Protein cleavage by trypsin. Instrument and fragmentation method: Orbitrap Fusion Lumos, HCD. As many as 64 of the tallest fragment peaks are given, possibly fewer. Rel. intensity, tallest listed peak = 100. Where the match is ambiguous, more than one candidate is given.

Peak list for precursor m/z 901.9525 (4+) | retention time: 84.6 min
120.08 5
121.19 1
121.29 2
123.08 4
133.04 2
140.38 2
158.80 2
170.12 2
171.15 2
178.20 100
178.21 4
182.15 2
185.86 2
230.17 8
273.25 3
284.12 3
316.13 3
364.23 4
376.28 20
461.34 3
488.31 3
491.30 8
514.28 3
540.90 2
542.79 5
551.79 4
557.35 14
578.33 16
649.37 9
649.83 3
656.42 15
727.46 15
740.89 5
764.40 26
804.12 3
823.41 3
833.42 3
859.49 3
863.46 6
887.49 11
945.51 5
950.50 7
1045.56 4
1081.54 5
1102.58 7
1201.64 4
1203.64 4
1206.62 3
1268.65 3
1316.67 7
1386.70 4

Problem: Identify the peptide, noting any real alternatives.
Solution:
1) [TMT6plex]-VLDVAC[Carbamidomethyl]GTGVDSIM[Oxidation]LVEEGFSVMSVDASDK[TMT6plex] 0.95

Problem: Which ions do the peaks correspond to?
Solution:
- 764.40: y5
- 376.28: y1
- 578.33: y3
- 656.42: b4
- 727.46: b5
- 557.35: b3
- 887.49: b6
- 649.37: y4
- 230.17: tag ion
- 491.30: y2
- 1102.58: b9
- 950.50: y7
- 1316.67: b11
- 863.46: y6
- 1081.54: y8
- 120.08: immonium F
- 1201.64: b10
- 1045.56: b8
- 859.49: a6
- 133.04: immonium C(cam)

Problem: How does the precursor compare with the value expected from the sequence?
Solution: +1.3 ppm, based on a calculated m/z of 901.9514.